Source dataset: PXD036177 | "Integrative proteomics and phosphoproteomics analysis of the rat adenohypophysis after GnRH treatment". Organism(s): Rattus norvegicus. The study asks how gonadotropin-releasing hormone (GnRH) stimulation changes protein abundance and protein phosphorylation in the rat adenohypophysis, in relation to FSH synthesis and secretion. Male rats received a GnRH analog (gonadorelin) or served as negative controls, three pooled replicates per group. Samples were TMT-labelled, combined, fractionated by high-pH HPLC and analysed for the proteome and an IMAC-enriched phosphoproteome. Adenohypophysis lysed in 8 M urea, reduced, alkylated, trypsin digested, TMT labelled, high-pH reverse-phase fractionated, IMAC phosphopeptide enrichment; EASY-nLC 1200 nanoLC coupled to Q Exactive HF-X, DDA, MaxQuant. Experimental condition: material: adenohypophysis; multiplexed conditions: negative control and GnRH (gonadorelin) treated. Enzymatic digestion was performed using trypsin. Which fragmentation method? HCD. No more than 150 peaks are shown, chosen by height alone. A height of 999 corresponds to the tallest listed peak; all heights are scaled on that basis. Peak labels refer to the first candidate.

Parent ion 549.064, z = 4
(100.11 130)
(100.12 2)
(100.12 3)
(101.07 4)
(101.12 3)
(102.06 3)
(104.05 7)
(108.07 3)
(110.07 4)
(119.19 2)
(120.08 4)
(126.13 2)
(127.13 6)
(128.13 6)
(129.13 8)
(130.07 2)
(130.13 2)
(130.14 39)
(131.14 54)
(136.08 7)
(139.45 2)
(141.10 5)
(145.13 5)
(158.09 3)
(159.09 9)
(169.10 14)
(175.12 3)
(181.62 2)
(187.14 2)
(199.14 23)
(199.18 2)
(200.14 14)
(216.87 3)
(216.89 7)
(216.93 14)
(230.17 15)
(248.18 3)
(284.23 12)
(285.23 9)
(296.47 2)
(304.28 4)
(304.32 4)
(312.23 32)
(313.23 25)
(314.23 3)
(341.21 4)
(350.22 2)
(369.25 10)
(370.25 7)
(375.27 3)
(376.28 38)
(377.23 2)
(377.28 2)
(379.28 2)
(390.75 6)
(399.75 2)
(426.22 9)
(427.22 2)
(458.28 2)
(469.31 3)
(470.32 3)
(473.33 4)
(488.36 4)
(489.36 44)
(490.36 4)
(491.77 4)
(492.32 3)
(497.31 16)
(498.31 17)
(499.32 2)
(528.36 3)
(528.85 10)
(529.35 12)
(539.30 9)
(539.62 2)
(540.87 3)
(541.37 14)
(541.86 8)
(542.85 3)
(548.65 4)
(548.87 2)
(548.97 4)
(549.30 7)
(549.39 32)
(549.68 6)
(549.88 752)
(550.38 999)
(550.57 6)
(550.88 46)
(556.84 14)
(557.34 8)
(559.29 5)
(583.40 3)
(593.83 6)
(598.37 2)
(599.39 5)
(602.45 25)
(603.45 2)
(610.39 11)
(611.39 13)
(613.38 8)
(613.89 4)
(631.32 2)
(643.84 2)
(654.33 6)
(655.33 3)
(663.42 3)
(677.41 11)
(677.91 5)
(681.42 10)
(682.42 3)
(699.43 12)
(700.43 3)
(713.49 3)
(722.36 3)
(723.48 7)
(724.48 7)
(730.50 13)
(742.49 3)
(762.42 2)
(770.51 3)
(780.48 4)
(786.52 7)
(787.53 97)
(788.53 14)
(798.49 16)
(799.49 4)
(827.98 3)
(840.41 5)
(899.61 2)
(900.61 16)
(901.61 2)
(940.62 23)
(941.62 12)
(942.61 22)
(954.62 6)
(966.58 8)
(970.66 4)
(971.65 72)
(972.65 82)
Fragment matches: 175.12: y1 +R | 426.22: y4 +GGH | 539.30: y5 +L | 654.33: y6 +D | 840.41: y7 +W | 379.28: b3 2+ +(tmt)-VAK(tmt) | 492.32: b5 2+ +PE | 556.84: b6 2+ +E | 613.38: b7 2+ +L | 677.41: b8 2+ +Q | 827.98: b10 2+ +WD | 158.09: y1-NH3 | 101.07: immonium Q | 102.06: immonium E | 110.07: immonium H | 159.09: immonium W | 230.17: tag ion | 126.13: reporter | 127.13: reporter | 128.13: reporter | 129.13: reporter | 130.13: reporter | 130.14: reporter | 131.14: reporter | 427.22: y4 iso1 | 557.34: b6 2+ iso1 | 613.89: b7 2+ iso1 | 655.33: y6 iso1 | 677.91: b8 2+ iso1
Best hit: (tmt)-VAK(tmt)PEELQWDLGGHR 90%
Formula: C93[13C]8H159N25[15N]2O27